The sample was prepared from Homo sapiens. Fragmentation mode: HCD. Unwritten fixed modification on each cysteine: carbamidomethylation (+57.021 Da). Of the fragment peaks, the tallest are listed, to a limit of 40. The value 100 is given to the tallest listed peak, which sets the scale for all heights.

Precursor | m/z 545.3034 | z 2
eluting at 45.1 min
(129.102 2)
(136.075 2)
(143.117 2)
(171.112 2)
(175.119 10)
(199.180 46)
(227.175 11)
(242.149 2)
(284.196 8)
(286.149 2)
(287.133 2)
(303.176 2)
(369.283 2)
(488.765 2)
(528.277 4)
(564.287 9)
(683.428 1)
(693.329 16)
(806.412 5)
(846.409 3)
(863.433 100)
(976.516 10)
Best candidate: IIGLENFQR
ID confidence: 0.99
Other candidates: none
Formula: C49H80N14O14; Calculated monoisotopic mass: 1088.5978 Da; Error: -5.1 ppm; Intensity explained: 94%; Source protein: Ubiquitin carboxyl-terminal hydrolase 25 (USP25, Q9UHP3); Protein positions: 882-890; Taxon: Homo sapiens
Ion assignments:
143.12 → int IG-CO
171.11 → int IG
175.12 → y1
199.18 → a2
227.18 → b2
284.20 → b3
286.15 → y2-NH3
303.18 → y2
488.77 → y8++
564.29 → y4
693.33 → y5
806.41 → y6
846.41 → y7-NH3
863.43 → y7
976.52 → y8